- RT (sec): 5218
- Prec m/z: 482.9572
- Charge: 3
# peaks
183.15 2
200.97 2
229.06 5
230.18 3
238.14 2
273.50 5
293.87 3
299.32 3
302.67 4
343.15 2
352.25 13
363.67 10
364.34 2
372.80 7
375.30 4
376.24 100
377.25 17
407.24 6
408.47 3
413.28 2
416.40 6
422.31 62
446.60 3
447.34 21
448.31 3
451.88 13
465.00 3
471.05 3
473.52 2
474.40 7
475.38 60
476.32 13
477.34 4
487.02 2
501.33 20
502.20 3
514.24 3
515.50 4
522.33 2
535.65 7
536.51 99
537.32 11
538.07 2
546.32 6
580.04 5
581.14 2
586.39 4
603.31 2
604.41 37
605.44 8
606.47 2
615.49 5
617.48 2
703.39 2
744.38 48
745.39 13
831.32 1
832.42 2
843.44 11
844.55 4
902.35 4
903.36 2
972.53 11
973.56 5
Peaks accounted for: 376.24 is y1+; 604.41 is y3+; 302.67 is y3++; 703.39 is y4+; 352.25 is y4++; 501.33 is b3+; 744.38 is b5+; 372.80 is b5++; 843.44 is b6+; 422.31 is b6++; 536.51 is b8++; 586.39 is y3-H2O+; 363.67 is b5-H2O++; 377.25 is y1+ iso1; 502.20 is b3+ iso1; 605.44 is y3+ iso1; 745.39 is b5+ iso1; 844.55 is b6+ iso1
Sequence: [TMT6plex]-GITENVLDK[TMT6plex], toss-up; else [TMT6plex]-GLESQVLDK[TMT6plex], long shot
Precursor neutral mass: 1445.850 Da

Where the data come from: Species of origin: Homo sapiens. Peptides were produced with trypsin as the protease. Recorded with CID fragmentation (instrument: Orbitrap Fusion). The fragment scans are low resolution (about ±0.5 m/z).